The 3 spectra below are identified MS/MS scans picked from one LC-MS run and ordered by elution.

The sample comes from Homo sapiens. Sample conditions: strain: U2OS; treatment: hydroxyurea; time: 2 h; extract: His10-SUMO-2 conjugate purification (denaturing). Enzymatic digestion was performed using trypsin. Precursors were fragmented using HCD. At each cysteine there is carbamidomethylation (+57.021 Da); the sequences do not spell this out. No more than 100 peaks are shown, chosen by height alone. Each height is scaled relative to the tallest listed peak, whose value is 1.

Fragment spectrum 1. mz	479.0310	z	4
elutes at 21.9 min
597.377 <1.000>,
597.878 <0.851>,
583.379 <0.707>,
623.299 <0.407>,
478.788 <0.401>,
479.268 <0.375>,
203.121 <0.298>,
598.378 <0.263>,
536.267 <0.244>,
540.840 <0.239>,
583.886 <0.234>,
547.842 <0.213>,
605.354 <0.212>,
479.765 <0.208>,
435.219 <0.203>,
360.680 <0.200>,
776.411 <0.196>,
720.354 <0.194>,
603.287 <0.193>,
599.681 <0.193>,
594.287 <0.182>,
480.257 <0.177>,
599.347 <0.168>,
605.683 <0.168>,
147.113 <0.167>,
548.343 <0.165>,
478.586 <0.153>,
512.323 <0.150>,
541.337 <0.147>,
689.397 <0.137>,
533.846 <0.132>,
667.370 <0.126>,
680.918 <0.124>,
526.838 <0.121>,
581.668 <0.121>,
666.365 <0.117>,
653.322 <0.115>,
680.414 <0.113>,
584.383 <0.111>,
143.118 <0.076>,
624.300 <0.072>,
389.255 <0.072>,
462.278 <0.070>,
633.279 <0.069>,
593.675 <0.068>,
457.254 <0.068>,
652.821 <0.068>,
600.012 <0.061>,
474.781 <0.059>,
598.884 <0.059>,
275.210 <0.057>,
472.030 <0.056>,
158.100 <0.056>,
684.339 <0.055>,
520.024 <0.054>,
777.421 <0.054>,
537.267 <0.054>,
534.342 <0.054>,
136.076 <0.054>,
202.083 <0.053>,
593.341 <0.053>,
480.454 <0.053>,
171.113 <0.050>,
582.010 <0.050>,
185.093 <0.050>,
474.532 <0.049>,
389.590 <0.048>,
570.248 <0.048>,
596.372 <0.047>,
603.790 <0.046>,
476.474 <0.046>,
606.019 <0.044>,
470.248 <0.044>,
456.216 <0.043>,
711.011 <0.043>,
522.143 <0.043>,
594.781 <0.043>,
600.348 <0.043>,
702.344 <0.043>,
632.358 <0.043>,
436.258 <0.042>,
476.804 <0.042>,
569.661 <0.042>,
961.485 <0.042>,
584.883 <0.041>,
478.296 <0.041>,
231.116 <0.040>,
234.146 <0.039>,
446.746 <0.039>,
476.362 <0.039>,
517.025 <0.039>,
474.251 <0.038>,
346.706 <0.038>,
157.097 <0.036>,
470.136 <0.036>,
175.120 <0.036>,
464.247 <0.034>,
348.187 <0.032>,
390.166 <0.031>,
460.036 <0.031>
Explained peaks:
| m/z | ion |
|---|---|
| 147.11 | y(1) |
| 234.15 | y(2) |
| 348.19 | y(3) |
| 435.22 | y(4) |
| 536.27 | y(5) |
| 623.30 | y(6) |
| 720.35 | y(7) |
| 360.68 | y(7)^2 |
| 581.67 | y(16)^3 |
| 605.35 | y(17)^3 |
| 171.11 | b(2) |
| 540.84 | b(10)^2 |
| 597.38 | b(11)^2 |
| 702.34 | y(7)-H2O |
| 593.34 | y(11)-H2O^2 |
| 680.41 | b(13)-H2O^2 |
| 143.12 | a(2) |
| 474.53 | prec-H2O^4 |
| 157.10 | internal PS-CO |
| 185.09 | internal PS |
| 202.08 | internal SN |
| 474.78 | prec-H2O^4 iso1 |
| 537.27 | y(5) iso1 |
| 541.34 | b(10)^2 iso1 |
| 597.88 | b(11)^2 iso1 |
| 598.38 | b(11)^2 iso2 |
| 598.88 | b(11)^2 iso3 |
| 605.68 | y(17)^3 iso1 |
| 606.02 | y(17)^3 iso2 |
| 624.30 | y(6) iso1 |
| 680.92 | b(13)-H2O^2 iso1 |
Plausible peptides:
- VAASRKPRTLLPSTSNSK | near certain
Modified residues: none; Precursor error: +5.0 ppm; Source protein: MAX gene-associated protein (MGA, Q8IWI9); Observed mass: 1912.095 Da

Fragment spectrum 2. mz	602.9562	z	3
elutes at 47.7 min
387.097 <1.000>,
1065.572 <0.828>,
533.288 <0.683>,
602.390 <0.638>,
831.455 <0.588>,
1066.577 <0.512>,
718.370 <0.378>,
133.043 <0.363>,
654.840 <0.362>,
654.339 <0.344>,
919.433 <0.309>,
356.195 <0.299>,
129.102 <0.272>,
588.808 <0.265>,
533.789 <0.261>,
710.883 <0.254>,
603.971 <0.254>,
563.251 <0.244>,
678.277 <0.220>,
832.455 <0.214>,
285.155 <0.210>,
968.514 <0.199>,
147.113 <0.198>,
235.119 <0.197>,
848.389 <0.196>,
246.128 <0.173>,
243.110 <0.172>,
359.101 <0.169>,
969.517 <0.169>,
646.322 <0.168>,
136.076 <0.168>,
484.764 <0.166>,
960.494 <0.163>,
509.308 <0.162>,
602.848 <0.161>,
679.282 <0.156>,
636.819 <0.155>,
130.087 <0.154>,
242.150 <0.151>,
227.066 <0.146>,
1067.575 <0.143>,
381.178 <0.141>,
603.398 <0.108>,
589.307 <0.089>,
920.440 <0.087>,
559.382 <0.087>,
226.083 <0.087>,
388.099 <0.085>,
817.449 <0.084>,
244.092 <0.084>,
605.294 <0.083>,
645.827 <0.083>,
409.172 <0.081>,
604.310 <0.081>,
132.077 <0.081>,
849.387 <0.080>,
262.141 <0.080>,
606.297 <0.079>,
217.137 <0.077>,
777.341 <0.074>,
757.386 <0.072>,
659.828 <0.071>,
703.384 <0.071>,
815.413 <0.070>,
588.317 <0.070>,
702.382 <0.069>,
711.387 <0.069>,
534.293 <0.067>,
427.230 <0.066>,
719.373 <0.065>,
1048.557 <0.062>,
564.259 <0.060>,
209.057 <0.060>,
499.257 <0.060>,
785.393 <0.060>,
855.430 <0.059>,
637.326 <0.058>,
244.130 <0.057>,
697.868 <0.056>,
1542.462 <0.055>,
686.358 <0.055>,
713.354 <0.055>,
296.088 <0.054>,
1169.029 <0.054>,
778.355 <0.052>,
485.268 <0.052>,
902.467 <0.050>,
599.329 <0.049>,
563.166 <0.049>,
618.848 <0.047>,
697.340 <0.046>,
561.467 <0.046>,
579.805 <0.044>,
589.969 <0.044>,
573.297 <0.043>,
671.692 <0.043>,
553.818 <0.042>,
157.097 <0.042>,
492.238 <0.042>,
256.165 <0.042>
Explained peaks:
| m/z | ion |
|---|---|
| 147.11 | y(1) |
| 262.14 | y(2) |
| 246.13 | y(4)^2 |
| 605.29 | y(5) |
| 718.37 | y(6) |
| 831.46 | y(7) |
| 968.51 | y(8) |
| 484.76 | y(8)^2 |
| 1065.57 | y(9) |
| 533.29 | y(9)^2 |
| 654.34 | y(11)^2 |
| 710.88 | y(12)^2 |
| 227.07 | b(2) |
| 387.10 | b(3) |
| 129.10 | y(1)-H2O |
| 130.09 | y(1)-NH3 |
| 244.13 | y(2)-H2O |
| 1048.56 | y(9)-NH3 |
| 588.32 | y(10)-H2O^2 |
| 588.81 | y(10)-NH3^2 |
| 645.83 | y(11)-NH3^2 |
| 209.06 | b(2)-H2O |
| 359.10 | a(3) |
| 235.12 | internal PH |
| 243.11 | internal NQ |
| 356.20 | internal INQ |
| 133.04 | imm(C(cam)) |
| 388.10 | b(3) iso1 |
| 485.27 | y(8)^2 iso1 |
| 533.79 | y(9)^2 iso1 |
| 534.29 | y(9)^2 iso2 |
| 589.31 | y(10)-NH3^2 iso1 |
| 654.84 | y(11)^2 iso1 |
| 711.39 | y(12)^2 iso1 |
| 719.37 | y(6) iso1 |
| 832.46 | y(7) iso1 |
| 969.52 | y(8) iso1 |
| 1066.58 | y(9) iso1 |
| 1067.58 | y(9) iso2 |
Plausible peptides:
- (-17.03)-QDCINQPHLLNQTDK | near certain
Modified residues: cyclisation to pyroglutamate on the N-terminus; Precursor error: +5.6 ppm; Source protein: Zinc finger protein Rlf (RLF, Q13129); Observed mass: 1805.847 Da

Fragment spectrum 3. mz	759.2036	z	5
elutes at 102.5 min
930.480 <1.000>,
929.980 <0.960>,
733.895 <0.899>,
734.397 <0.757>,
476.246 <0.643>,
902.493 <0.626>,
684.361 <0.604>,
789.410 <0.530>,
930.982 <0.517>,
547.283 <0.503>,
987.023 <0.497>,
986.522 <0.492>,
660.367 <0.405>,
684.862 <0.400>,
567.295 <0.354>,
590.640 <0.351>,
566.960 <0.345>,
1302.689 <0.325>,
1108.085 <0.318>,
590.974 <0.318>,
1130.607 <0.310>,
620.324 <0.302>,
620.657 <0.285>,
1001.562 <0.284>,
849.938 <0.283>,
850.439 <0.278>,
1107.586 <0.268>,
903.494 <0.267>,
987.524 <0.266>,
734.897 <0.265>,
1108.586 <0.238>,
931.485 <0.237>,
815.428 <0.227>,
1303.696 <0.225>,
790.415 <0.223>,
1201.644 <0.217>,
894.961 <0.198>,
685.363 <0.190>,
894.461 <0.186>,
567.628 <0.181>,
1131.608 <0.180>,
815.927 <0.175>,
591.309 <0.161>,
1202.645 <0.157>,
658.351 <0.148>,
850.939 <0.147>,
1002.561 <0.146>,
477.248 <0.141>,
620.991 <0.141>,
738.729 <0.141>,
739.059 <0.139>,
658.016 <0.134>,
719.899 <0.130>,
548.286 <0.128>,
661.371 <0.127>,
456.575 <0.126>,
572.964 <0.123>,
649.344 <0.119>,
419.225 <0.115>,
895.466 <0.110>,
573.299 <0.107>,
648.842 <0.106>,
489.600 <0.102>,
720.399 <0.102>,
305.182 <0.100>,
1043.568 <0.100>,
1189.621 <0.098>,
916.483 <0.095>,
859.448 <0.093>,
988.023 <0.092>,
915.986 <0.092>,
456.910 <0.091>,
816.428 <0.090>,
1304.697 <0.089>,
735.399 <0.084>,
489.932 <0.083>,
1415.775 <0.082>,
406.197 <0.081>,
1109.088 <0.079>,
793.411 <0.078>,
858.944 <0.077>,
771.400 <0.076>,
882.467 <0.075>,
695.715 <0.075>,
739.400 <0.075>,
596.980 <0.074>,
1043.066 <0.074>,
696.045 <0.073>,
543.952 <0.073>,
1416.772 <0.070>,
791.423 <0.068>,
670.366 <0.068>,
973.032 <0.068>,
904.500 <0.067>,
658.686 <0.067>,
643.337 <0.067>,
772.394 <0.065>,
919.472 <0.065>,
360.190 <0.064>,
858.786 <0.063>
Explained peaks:
| m/z | ion |
|---|---|
| 305.18 | y(3) |
| 419.23 | y(4) |
| 476.25 | y(5) |
| 660.37 | y(7) |
| 789.41 | y(8) |
| 902.49 | y(9) |
| 1001.56 | y(10) |
| 1130.61 | y(11) |
| 1201.64 | y(12) |
| 1302.69 | y(13) |
| 1415.78 | y(14) |
| 547.28 | b(5) |
| 648.84 | b(13)^2 |
| 684.36 | b(14)^2 |
| 456.58 | b(14)^3 |
| 733.90 | b(15)^2 |
| 489.60 | b(15)^3 |
| 815.43 | b(16)^2 |
| 543.95 | b(16)^3 |
| 858.94 | b(17)^2 |
| 572.96 | b(17)^3 |
| 894.46 | b(18)^2 |
| 929.98 | b(19)^2 |
| 620.32 | b(19)^3 |
| 986.52 | b(20)^2 |
| 658.02 | b(20)^3 |
| 1043.07 | b(21)^2 |
| 695.72 | b(21)^3 |
| 1107.59 | b(22)^2 |
| 738.73 | b(22)^3 |
| 643.34 | y(7)-NH3 |
| 771.40 | y(8)-H2O |
| 849.94 | b(17)-H2O^2 |
| 406.20 | internal LEY |
| 456.91 | b(14)^3 iso1 |
| 477.25 | y(5) iso1 |
| 489.93 | b(15)^3 iso1 |
| 548.29 | b(5) iso1 |
| 573.30 | b(17)^3 iso1 |
| 620.66 | b(19)^3 iso1 |
| 620.99 | b(19)^3 iso2 |
| 649.34 | b(13)^2 iso1 |
| 658.35 | b(20)^3 iso1 |
| 658.69 | b(20)^3 iso2 |
| 661.37 | y(7) iso1 |
| 684.86 | b(14)^2 iso1 |
| 685.36 | b(14)^2 iso2 |
| 696.05 | b(21)^3 iso1 |
| 734.40 | b(15)^2 iso1 |
| 734.90 | b(15)^2 iso2 |
| 735.40 | b(15)^2 iso3 |
| 739.06 | b(22)^3 iso1 |
| 739.40 | b(22)^3 iso2 |
| 790.42 | y(8) iso1 |
| 791.42 | y(8) iso2 |
| 815.93 | b(16)^2 iso1 |
| 816.43 | b(16)^2 iso2 |
| 850.44 | b(17)-H2O^2 iso1 |
| 850.94 | b(17)-H2O^2 iso2 |
| 859.45 | b(17)^2 iso1 |
| 894.96 | b(18)^2 iso1 |
| 895.47 | b(18)^2 iso2 |
| 903.49 | y(9) iso1 |
| 904.50 | y(9) iso2 |
| 930.48 | b(19)^2 iso1 |
| 930.98 | b(19)^2 iso2 |
| 931.49 | b(19)^2 iso3 |
| 987.02 | b(20)^2 iso1 |
| 987.52 | b(20)^2 iso2 |
| 988.02 | b(20)^2 iso3 |
| 1002.56 | y(10) iso1 |
| 1043.57 | b(21)^2 iso1 |
| 1108.09 | b(22)^2 iso1 |
| 1108.59 | b(22)^2 iso2 |
| 1109.09 | b(22)^2 iso3 |
| 1131.61 | y(11) iso1 |
| 1202.65 | y(12) iso1 |
| 1303.70 | y(13) iso1 |
| 1304.70 | y(13) iso2 |
| 1416.77 | y(14) iso1 |
Plausible peptides:
- TRTTSHGRVGATAAVYSAAILEYLTAEVLELAGNASK | near certain
Modified residues: none; Precursor error: -1.0 ppm; Source protein: Histone H2A.V (H2AZ2, Q71UI9); Observed mass: 3790.982 Da